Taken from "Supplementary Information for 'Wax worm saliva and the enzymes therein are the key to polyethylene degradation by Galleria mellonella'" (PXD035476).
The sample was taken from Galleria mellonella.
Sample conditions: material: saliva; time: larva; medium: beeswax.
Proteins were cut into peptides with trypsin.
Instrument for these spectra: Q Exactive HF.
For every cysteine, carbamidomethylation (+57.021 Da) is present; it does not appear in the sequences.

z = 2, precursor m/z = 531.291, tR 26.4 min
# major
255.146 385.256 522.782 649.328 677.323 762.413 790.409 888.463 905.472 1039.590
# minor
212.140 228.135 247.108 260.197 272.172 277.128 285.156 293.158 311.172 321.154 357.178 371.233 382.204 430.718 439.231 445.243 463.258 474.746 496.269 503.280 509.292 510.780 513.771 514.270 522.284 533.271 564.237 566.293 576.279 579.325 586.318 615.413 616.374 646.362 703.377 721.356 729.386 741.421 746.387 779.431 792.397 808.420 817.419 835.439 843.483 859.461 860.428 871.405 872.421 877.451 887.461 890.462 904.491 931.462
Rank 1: LANGLGEIPR plus a sodium ion in place of a proton (+21.982 Da), site not determined
Confidence: 90%
Competing matches: -
Protein match: Arylphorin (LOC113516268, Q24995) | Neutral mass: 1060.567 Da
Ions assigned:
228.135 → internal GLG
255.146 → y2-NH3
272.172 → y2
285.156 → internal NGL
382.204 → y7++
385.256 → y3
430.718 → y8-NH3++
439.231 → y8++
474.746 → y9++
522.284 → prec-H2O++
522.782 → prec-NH3++
576.279 → y5-NH3
649.328 → a7
677.323 → b7
746.387 → y7-NH3
762.413 → a8
790.409 → b8
859.461 → a9
860.428 → y8-NH3
877.451 → y8
887.461 → b9
931.462 → y9-NH3